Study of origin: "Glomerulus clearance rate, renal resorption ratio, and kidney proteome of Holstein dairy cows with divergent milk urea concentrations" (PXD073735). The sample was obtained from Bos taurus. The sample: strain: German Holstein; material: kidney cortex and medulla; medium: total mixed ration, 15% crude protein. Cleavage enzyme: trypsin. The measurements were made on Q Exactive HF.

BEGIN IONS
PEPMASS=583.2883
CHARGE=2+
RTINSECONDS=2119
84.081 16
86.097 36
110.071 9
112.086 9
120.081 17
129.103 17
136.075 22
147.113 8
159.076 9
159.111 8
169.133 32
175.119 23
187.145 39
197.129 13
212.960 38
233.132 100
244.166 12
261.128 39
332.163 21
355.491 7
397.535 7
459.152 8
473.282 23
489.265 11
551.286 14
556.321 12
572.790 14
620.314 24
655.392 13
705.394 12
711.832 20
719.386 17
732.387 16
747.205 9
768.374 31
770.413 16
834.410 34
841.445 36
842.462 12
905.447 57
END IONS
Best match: M(ox)LADVM(ox)GQLR
Posterior probability: 99%
Modifications: oxidation on M1 and oxidation on M6 | Formula: C47H84N14O16S2 | Precursor mass error: -0.9 ppm | Matched intensity: 55% | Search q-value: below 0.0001 | Protein match: Tetratricopeptide repeat protein 36 (TTC36, Q3SZV0) | Taxon: Bos taurus | Residues the ladder does not order: M1-L2, G7-L9
Matched peaks:
  175.119 y1
  473.282 y4
  620.314 y5
  719.386 y6
  834.410 y7
  905.447 y8
  261.128 b2
  332.163 b3
  556.321 y5-CH4SO
  770.413 y7-CH4SO
  841.445 y8-CH4SO
  197.129 b2-CH4SO
  233.132 a2
  551.286 precursor-CH4SO++
  86.097 immonium L/I
  112.086 immonium R-NH3